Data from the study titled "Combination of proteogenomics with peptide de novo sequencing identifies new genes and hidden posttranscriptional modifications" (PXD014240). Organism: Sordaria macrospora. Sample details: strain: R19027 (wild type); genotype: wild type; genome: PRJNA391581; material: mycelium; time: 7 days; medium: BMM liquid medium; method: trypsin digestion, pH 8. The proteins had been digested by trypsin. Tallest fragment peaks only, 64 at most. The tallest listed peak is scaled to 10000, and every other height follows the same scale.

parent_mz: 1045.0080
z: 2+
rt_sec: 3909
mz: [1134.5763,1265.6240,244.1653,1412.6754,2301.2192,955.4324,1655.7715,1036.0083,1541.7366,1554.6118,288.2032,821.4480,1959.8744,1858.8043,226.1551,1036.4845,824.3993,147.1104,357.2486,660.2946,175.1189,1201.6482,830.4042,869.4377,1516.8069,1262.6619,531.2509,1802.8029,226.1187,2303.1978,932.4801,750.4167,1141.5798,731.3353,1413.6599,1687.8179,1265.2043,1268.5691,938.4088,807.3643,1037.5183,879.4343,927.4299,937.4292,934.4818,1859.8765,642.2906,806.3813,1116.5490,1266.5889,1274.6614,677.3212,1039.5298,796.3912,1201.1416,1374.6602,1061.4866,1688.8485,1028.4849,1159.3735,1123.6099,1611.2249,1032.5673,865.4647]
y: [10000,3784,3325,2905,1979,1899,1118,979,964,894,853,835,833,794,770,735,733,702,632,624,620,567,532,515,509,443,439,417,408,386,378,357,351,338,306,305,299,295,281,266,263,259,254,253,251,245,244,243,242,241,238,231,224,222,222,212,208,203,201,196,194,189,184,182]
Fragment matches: 175.1189 -> y1, 288.2032 -> y2, 750.4167 -> y6, 821.4480 -> y7, 1037.5183 -> y9, 1134.5763 -> y10, 1265.6240 -> y11, 1412.6754 -> y12, 1541.7366 -> y13, 1655.7715 -> y14, 1859.8765 -> y16, 677.3212 -> b6, 824.3993 -> b7, 955.4324 -> b8, 1268.5691 -> b11, 932.4801 -> y8-18, 1116.5490 -> y10-18, 531.2509 -> b5-17, 660.2946 -> b6-17, 806.3813 -> b7-18, 807.3643 -> b7-17, 937.4292 -> b8-18, 938.4088 -> b8-17, 1036.0083 -> precursor-18^2+, 1036.4845 -> precursor-17^2+
Top candidate: KTGFNEFMPSEAGYLELR
Est. probability: 0.99
Modified residues: none
Calculated mass: 2087.9986 Da
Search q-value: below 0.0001